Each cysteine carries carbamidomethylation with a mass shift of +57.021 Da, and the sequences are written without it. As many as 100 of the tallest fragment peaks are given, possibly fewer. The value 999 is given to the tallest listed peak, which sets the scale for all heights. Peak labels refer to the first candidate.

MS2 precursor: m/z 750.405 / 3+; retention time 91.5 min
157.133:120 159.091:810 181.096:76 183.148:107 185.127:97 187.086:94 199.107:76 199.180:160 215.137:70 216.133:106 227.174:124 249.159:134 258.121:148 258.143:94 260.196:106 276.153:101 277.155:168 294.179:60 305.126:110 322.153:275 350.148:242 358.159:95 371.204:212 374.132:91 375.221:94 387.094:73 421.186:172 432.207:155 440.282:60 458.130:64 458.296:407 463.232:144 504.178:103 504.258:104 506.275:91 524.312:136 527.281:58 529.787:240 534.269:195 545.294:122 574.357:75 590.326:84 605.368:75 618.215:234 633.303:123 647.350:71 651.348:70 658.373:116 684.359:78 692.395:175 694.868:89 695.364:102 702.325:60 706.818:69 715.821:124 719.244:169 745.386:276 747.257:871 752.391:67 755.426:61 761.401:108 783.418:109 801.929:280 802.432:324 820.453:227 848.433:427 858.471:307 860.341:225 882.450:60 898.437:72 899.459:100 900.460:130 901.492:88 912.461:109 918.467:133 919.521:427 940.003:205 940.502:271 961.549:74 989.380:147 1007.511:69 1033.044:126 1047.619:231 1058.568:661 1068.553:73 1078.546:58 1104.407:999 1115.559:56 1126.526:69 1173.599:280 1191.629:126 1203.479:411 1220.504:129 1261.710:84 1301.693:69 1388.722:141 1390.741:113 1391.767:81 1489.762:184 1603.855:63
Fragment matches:
  276.153 y(2)
  375.221 y(3)
  504.258 y(4)
  633.303 y(5)
  761.401 y(6)
  848.433 y(7)
  1058.568 y(9)
  529.787 y(9)^2
  1173.599 y(10)
  1301.693 y(11)
  651.348 y(11)^2
  1388.722 y(12)
  694.868 y(12)^2
  1489.762 y(13)
  745.386 y(13)^2
  801.929 y(14)^2
  858.471 y(15)^2
  940.003 y(16)^2
  1033.044 y(17)^2
  1068.553 y(18)^2
  185.127 b(2)
  371.204 b(3)
  534.269 b(4)
  647.350 b(5)
  1191.629 b(10)
  258.143 y(2)-18
  692.395 b(12)-18^2
  157.133 a(2)
  506.275 a(4)
  358.159 internal EEV
  421.186 internal AWY
  432.207 internal TSKD
  463.232 internal WYL
  159.091 imm W
  695.364 y(12)^2 iso1
  802.432 y(14)^2 iso1
  940.502 y(16)^2 iso1
Call: LAWYLITSKDPISKEEVEK [confident, 99%]
Molecular formula: C104H165N23O32
Calculated mass: 2248.1991 Da
Intensity explained: 43%
Bonds covered: 16 of 18
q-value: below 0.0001
Protein: TraB domain-containing protein (MEDL_27325, A0A8S3RWN0)
Position in protein: 215-233
Taxon: Mytilus edulis
Neutral mass: 2248.193 Da

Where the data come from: Sampled organism(s): Mytilus edulis. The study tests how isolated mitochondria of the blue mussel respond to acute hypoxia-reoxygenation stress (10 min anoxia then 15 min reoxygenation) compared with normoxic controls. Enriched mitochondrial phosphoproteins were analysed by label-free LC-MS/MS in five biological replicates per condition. The sample: material: digestive gland mitochondria; extract: phosphoprotein enrichment; treatment: hypoxia-reoxygenation (10 min anoxia, 15 min reoxygenation). The proteins underwent trypsin digestion. These spectra were measured on Q Exactive.